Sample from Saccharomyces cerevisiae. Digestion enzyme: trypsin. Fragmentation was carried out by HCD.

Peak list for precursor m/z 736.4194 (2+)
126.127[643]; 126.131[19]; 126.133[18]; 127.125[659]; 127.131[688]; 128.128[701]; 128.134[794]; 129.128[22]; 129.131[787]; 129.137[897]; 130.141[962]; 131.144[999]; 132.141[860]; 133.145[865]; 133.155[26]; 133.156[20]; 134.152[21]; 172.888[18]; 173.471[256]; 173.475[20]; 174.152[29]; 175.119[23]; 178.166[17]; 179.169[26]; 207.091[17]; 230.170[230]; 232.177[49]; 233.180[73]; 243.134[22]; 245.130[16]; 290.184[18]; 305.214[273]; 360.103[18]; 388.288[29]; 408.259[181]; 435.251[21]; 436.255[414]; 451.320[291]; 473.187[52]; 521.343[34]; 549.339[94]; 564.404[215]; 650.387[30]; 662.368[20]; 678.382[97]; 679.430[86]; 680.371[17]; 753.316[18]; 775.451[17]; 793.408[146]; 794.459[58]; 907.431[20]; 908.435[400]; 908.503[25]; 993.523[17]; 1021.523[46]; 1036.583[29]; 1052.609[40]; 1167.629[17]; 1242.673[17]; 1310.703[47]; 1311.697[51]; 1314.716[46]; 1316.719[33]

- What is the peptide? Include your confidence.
  (+304.21)-MLEDDIK(+304.21)
Certainty: 99%
Next best: none

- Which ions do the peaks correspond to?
  451.320 -> y1, 564.404 -> y2, 679.430 -> y3, 794.459 -> y4, 1036.583 -> y6, 436.255 -> b1, 549.339 -> b2, 678.382 -> b3, 793.408 -> b4, 908.435 -> b5, 1021.523 -> b6, 408.259 -> a1, 521.343 -> a2, 650.387 -> a3, 993.523 -> a6, 305.214 -> whole tag

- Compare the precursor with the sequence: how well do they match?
  Error in ppm: +2.0 (calculated m/z 736.4179).

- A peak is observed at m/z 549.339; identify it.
  m/z 549.339, ion b2, the first 2 residues (ML), charge 1+.

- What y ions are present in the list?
  y1, y2, y3, y4 and y6.